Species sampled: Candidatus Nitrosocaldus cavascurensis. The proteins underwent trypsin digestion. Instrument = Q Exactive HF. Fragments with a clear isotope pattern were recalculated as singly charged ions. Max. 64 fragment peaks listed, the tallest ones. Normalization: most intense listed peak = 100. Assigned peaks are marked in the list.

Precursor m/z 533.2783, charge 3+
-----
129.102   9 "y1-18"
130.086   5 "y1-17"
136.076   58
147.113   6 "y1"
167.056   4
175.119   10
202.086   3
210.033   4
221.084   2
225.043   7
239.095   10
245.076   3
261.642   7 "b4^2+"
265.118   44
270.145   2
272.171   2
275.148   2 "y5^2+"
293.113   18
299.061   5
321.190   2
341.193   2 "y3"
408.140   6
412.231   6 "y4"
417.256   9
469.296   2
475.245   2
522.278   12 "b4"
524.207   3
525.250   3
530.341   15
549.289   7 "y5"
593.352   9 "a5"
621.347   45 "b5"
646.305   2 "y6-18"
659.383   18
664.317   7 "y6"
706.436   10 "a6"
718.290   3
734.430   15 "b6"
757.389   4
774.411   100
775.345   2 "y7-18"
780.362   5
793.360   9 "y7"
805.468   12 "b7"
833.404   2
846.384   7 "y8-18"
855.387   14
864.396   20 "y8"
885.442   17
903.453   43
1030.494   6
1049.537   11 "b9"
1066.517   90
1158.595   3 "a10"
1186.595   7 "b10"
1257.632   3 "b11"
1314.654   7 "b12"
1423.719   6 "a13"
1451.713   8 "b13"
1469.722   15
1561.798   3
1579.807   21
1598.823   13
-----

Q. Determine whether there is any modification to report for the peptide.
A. None.

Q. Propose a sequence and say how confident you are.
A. HRVEVIAEDHAGHK
Conf.: almost certain, 99%
Other contenders: -

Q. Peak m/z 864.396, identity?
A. m/z: 864.396 | Ion: y8 | Description: the last 8 residues (AEDHAGHK), charge 1+

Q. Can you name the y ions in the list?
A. y1, y3, y4, y5, y6, y7 and y8.

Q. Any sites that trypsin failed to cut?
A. Yes, 1: after R2.

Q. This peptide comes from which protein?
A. Putative subtilase family protein (NCAV_0189, A0A2K5AP55), residues 1728 to 1741.